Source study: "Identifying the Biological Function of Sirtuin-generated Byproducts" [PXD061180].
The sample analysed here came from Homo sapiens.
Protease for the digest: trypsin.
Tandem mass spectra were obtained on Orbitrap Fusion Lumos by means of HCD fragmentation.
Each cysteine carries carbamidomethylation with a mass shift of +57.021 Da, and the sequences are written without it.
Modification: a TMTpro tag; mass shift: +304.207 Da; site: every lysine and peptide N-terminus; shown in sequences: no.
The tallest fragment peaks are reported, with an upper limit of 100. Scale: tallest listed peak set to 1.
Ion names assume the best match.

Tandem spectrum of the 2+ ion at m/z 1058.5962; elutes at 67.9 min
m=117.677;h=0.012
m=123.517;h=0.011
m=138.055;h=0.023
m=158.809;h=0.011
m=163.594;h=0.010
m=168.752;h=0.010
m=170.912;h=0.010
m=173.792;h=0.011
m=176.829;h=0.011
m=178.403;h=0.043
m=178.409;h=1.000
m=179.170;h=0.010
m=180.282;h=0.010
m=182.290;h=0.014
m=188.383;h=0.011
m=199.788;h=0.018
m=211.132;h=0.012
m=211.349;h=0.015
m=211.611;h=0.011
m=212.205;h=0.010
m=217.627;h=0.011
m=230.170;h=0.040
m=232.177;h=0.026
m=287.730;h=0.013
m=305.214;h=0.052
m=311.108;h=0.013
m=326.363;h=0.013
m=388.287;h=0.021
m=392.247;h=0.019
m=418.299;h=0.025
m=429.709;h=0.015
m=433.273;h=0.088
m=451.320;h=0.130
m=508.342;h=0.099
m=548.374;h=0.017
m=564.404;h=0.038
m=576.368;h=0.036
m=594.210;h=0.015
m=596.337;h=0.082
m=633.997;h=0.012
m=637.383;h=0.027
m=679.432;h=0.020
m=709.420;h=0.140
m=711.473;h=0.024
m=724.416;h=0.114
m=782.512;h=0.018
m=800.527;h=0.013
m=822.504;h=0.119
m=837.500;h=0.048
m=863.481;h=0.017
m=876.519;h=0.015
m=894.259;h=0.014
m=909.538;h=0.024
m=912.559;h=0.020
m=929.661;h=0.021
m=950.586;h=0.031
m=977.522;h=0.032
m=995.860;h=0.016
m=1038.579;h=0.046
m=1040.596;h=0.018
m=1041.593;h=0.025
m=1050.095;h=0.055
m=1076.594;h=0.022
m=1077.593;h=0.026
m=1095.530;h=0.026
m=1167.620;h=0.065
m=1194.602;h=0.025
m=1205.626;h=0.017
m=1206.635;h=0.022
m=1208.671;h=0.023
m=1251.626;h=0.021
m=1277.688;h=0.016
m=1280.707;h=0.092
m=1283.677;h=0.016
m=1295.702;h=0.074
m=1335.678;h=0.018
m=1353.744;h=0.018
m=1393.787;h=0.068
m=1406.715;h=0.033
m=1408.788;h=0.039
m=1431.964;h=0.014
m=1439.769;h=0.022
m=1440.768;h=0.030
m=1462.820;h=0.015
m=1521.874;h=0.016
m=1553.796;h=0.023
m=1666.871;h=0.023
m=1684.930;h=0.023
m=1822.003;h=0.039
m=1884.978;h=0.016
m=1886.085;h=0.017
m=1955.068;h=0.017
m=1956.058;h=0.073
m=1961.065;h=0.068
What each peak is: [(451.320, "y1 +K"), (564.404, "y2 +L"), (711.473, "y3 +F"), (782.512, "y4 +A"), (1040.596, "y6 +EE"), (1439.769, "y10"), (392.247, "b1 +S"), (576.368, "b3 +AL"), (863.481, "b6 +TGE"), (977.522, "b7 +N"), (1076.594, "b8 +V"), (1205.626, "b9 +E"), (548.374, "a3"), (305.214, "tag ion"), (1077.593, "b8 13C"), (1206.635, "b9 13C"), (1440.768, "y10 13C")]
Best candidate: SALTGENVEEAFLK (90%)
PTMs: only the fixed ones
Formula: C82[13C]14H156N18[15N]4O30
Precursor error: +3.3 ppm
Bond coverage: 11 of 13
Species: Homo sapiens
Precursor neutral mass: 2115.178 Da
Peptide ends: one end was not made by the enzyme
Residues the ladder does not order: A2-L3, G5-E6